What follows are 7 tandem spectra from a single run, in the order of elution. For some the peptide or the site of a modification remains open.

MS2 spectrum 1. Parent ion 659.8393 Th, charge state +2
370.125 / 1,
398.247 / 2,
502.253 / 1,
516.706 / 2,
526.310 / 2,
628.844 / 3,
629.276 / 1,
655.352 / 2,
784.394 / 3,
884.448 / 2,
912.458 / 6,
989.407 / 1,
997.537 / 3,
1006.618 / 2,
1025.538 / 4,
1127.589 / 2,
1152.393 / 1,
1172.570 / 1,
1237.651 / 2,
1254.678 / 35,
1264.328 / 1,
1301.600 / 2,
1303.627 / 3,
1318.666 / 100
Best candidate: RQLQEEQLM[+15.9949]K (highly likely)
Mods: oxidation on M9
Chemical formula: C54H95N17O19S
Backbone bonds with an ion: 7 of 9
Measured neutral mass: 1317.664 Da
Peaks accounted for: 398.247 b3; 526.310 b4; 655.352 b5; 784.394 b6; 912.458 b7; 997.537 a8; 1025.538 b8; 1172.570 b9

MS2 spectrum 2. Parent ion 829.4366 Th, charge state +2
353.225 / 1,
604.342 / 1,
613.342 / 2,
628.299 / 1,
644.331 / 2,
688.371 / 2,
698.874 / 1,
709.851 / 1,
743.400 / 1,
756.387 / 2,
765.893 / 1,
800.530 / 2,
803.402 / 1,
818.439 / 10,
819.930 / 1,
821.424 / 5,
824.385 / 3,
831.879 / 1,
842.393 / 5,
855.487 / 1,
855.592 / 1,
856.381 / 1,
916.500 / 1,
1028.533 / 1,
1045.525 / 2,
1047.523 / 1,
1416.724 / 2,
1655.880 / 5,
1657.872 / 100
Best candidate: KLEELELDEQQRK (highly likely)
Mods: none
Chemical formula: C70H120N20O26
Backbone bonds with an ion: 7 of 12
Measured neutral mass: 1656.859 Da
Peaks accounted for: 353.225 b3-18; 644.331 y10^2; 688.371 y5; 756.387 b12^2; 803.402 y6; 855.487 b7; 916.500 y7; 1045.525 y8; 1416.724 y11; 1657.872 parent

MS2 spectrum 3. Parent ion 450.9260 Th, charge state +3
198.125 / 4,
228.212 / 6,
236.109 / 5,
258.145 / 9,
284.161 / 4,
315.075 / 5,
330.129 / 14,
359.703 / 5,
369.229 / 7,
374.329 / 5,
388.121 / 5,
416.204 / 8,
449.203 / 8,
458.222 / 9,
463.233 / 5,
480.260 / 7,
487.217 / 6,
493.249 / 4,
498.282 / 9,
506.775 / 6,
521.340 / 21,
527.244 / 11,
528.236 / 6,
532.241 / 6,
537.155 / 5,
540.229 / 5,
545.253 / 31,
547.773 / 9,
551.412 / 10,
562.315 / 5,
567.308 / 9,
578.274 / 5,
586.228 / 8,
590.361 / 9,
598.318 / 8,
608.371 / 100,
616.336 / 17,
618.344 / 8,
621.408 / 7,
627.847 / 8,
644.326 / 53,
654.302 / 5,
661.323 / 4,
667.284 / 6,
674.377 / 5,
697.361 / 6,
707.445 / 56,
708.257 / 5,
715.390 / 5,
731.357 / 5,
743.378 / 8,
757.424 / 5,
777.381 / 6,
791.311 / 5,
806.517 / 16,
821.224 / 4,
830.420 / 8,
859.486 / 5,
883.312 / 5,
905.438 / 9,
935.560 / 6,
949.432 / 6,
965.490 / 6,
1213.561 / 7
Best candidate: SKAEEVVSFVKK (highly likely)
Mods: none
Chemical formula: C61H103N15O19
Backbone bonds with an ion: 5 of 11
Measured neutral mass: 1349.756 Da
Peaks accounted for: 198.125 b2-18; 330.129 internal-AEE; 458.222 internal-KAEE; 521.340 y4; 527.244 b5-18; 528.236 b5-17; 545.253 b5; 590.361 y5-18; 608.371 y5; 644.326 b6; 707.445 y6; 806.517 y7; 830.420 b8; 935.560 y8

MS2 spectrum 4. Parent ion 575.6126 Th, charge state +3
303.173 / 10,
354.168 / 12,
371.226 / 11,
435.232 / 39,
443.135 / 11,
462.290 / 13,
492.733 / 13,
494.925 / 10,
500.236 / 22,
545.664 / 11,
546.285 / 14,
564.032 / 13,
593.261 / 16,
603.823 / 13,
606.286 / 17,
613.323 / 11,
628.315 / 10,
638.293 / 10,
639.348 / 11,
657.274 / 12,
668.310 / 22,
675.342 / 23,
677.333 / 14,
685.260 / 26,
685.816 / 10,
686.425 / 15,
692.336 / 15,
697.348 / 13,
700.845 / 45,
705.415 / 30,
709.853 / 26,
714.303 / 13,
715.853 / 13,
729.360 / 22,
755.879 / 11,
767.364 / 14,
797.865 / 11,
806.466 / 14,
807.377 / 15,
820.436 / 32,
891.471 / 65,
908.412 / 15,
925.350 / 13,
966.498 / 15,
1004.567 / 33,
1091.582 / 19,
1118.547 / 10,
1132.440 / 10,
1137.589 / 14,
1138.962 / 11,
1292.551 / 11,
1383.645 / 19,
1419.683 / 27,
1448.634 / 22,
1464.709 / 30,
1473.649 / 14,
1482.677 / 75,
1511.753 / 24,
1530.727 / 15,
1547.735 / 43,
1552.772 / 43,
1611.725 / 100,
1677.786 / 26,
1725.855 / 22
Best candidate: LEEDM[+15.9949]SLADKDLTTK (almost certain)
Mods: oxidation on M5
Chemical formula: C71H121N17O30S
Backbone bonds with an ion: 9 of 14
Measured neutral mass: 1723.816 Da
Peaks accounted for: 354.168 b3-18; 462.290 y4; 668.310 y12-18^2; 677.333 y12^2; 705.415 y6; 797.865 y14-17^2; 820.436 y7; 891.471 y8; 1004.567 y9; 1091.582 y10; 1464.709 y13-18; 1482.677 y13; 1547.735 y14-64; 1611.725 y14

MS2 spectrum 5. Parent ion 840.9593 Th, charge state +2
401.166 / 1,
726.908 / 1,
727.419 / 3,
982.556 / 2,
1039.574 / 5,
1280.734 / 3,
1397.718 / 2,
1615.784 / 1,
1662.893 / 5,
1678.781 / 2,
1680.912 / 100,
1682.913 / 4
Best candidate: VEGDLKGPEVDIKGPK (about even); or VEGDLKGPEVDLKGPK (about even)
Measured neutral mass: 1679.904 Da
Peaks accounted for, taking the likeliest candidate: 401.166 b4; 726.908 y14^2; 982.556 y9; 1039.574 y10; 1680.912 parent

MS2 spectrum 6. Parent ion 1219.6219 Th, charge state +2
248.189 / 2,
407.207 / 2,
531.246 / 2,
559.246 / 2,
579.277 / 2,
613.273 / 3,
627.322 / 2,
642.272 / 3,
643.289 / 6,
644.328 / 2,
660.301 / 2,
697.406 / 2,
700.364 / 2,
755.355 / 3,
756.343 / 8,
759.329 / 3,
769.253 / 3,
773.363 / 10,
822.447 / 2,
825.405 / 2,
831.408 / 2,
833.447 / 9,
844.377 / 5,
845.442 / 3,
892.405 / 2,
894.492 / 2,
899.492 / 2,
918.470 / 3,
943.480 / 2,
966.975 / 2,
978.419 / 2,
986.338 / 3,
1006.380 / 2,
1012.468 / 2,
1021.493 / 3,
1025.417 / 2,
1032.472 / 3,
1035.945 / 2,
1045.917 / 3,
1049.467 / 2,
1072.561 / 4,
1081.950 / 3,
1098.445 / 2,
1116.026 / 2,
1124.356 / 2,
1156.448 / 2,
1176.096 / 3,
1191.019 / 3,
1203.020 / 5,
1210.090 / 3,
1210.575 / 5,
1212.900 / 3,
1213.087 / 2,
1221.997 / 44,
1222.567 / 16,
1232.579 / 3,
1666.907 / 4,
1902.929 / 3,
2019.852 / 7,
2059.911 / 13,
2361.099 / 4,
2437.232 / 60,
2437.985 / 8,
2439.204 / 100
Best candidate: NTDISIEPPSAQLEVQAGQVDVK (about even)
Measured neutral mass: 2437.229 Da
Peaks accounted for: 531.246 b5; 644.328 b6; 755.355 b7-18; 756.343 b7-17; 773.363 b7; 833.447 y16^2; 1072.561 y10

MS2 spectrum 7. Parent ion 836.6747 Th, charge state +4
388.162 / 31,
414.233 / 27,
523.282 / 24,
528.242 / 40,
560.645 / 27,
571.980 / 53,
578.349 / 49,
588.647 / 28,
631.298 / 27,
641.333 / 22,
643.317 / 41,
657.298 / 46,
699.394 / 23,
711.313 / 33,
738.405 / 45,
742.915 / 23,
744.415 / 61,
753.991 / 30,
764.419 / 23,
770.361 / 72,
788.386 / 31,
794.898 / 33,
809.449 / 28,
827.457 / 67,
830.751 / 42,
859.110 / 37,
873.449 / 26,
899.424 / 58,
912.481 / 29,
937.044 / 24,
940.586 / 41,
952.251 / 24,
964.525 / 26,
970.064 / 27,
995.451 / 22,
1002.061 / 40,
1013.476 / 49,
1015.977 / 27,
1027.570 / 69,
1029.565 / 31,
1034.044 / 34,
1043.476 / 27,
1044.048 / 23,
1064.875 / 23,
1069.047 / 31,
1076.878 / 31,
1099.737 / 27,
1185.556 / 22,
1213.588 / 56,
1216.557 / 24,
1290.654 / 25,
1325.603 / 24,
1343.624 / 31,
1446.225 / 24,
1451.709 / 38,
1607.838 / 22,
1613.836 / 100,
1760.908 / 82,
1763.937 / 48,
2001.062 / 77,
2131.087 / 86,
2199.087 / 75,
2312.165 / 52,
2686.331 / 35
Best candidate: RVLDELTLSKTDLEM[+15.9949]QIESLNEELAYM[+15.9949]K (highly likely)
Mods: oxidation on M15 and oxidation on M27
Chemical formula: C143H239N35O52S2
Backbone bonds with an ion: 11 of 27
Measured neutral mass: 3342.670 Da
Peaks accounted for: 414.233 b7^2; 528.242 y4; 578.349 b10^2; 641.333 y5; 742.915 b13^2; 770.361 y6; 809.449 b7-18; 827.457 b7; 899.424 y7; 995.451 y8-18; 1013.476 y8; 1027.570 b9; 1213.588 y10; 1325.603 y11-17; 1760.908 b15; 2131.087 b18; 2686.331 b23-17

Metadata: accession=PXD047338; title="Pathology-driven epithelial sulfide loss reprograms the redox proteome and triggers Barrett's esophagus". The sample originates from Homo sapiens. Conditions of this sample: material: esophageal biopsy. Protease: trypsin. The mass spectrometer was timsTOF Pro 2.